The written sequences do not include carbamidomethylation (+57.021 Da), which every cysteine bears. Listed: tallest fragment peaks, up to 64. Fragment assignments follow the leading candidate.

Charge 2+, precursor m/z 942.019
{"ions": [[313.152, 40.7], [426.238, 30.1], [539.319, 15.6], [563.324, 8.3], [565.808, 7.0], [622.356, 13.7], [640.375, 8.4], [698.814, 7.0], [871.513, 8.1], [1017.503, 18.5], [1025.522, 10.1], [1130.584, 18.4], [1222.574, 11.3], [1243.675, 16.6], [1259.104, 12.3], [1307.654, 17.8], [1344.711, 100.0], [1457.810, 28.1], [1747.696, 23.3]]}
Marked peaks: y8 at 1017.503, y9 +L at 1130.584, y10 +L at 1243.675, y11 +T at 1344.711, y12 +I at 1457.810, b3 +[Formyl]-NGL at 313.152, b4 +L at 426.238, b5 +I at 539.319, b6 +T at 640.375, b6-18 at 622.356
Candidate: [Formyl]-NGLLITLLETNHLFEK
Confidence: 40%

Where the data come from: Sample: Arabidopsis thaliana. The sample: material: rosette leaf, StrepTactin affinity eluate. The protein sample was treated with trypsin for digestion. Acquisition was done on Q Exactive.